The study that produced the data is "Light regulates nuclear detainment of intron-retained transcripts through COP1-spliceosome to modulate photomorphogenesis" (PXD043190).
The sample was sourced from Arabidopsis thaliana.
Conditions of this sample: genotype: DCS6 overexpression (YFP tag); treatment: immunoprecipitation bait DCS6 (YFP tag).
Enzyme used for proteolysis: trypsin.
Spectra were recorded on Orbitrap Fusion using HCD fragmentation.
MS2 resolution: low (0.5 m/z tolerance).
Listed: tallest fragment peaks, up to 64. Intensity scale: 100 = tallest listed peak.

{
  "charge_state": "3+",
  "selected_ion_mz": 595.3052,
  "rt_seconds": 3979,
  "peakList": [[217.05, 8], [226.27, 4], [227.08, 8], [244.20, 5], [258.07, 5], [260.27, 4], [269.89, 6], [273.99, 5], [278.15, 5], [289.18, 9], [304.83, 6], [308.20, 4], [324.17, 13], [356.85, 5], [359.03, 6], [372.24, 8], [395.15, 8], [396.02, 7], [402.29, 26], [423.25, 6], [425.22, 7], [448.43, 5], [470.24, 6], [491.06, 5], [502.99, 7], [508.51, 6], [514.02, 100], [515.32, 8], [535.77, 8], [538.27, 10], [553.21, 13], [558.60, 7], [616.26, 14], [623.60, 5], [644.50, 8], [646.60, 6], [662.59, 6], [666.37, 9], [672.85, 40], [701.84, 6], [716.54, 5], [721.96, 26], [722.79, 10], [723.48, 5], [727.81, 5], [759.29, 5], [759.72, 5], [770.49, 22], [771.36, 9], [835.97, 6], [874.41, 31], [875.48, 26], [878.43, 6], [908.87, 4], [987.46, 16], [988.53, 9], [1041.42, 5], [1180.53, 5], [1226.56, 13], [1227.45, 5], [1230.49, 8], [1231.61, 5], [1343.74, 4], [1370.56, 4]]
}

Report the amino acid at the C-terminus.
Residue: arginine (R).

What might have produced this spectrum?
{"EDPVLDKIDDELLNR": "secure"}

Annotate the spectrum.
217.05,a2
227.08,b2-H2O
289.18,y2
324.17,b3-H2O
402.29,y3
423.25,b4-H2O
514.02,y13 3+
515.32,y4
616.26,y10 2+
644.50,y5
672.85,y11 2+
721.96,y12 2+
759.29,y6
770.49,y13 2+
874.41,y7
987.46,y8
988.53,y8 isotope
1230.49,y10
1231.61,y10 isotope
1343.74,y11

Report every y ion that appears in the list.
y2, y3, y4, y5, y6, y7, y8, y10, y11, y12 and y13.

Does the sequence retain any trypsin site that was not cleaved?
After K7; 1 in total.

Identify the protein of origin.
Beta-glucuronosyltransferase GlcAT14A (GLCAT14A, Q9FLD7), residues 374 to 388 (other genes whose proteins hold it: 3).